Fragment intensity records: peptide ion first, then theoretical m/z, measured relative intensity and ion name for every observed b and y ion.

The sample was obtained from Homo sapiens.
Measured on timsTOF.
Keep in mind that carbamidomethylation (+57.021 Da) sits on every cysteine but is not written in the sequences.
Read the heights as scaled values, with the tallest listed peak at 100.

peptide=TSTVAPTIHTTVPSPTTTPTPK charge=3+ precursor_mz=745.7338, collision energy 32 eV
389.203 / 17 b4
442.266 / 39 y4
460.240 / 82 b5
513.777 / 65 y10²⁺
563.311 / 78 y11²⁺
605.327 / 88 b12²⁺
644.361 / 27 y6
842.462 / 70 y8
888.481 / 58 y17²⁺
923.999 / 79 y18²⁺
973.533 / 20 y19²⁺
1009.531 / 41 b10
1024.057 / 64 y20²⁺
1026.547 / 100 y10
1067.573 / 84 y21²⁺
1110.579 / 35 b11
1125.615 / 67 y11
1209.647 / 29 b12

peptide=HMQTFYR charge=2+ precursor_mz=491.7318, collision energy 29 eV
269.107 / 50 b2
338.182 / 10 y2
397.165 / 10 b3
485.251 / 15 y3
586.298 / 12 y4
714.357 / 100 y5
845.397 / 29 y6

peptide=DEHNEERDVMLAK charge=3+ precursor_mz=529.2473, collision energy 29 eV
218.150 / 17 y2
245.077 / 10 b2
313.114 / 8 b5²⁺
331.234 / 6 y3
382.136 / 35 b3
416.739 / 14 y7²⁺
455.686 / 11 b7²⁺
462.274 / 7 y4
481.260 / 41 y8²⁺
496.179 / 8 b4
513.200 / 37 b8²⁺
545.782 / 29 y9²⁺
561.343 / 10 y5
562.734 / 100 b9²⁺
602.803 / 73 y10²⁺
625.221 / 27 b5
628.254 / 98 b10²⁺
671.333 / 52 y11²⁺
676.370 / 6 y6
684.796 / 57 b11²⁺
720.315 / 16 b12²⁺
735.854 / 14 y12²⁺
754.264 / 12 b6
961.514 / 10 y8
1025.392 / 10 b8
1090.556 / 9 y9
1124.460 / 10 b9
1204.599 / 5 y10
1255.501 / 15 b10
1368.585 / 8 b11

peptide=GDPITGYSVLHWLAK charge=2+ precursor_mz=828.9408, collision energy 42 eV
270.108 / 50 b3
331.234 / 19 y3
383.193 / 29 b4
484.240 / 29 b5
517.313 / 39 y4
541.262 / 20 b6
654.372 / 27 y5
704.325 / 19 b7
767.456 / 100 y6
953.557 / 13 y8
1003.509 / 37 b10
1116.620 / 16 y9
1140.568 / 17 b11
1173.641 / 16 y10
1274.689 / 31 y11

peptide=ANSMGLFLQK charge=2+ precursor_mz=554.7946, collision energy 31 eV
273.119 / 24 b3
275.171 / 46 y2
388.255 / 34 y3
404.160 / 25 b4
535.324 / 51 y4
574.265 / 6 b6
648.408 / 19 y5
705.429 / 100 y6
721.334 / 25 b7
834.418 / 8 b8
836.470 / 13 y7
923.502 / 89 y8
1037.545 / 15 y9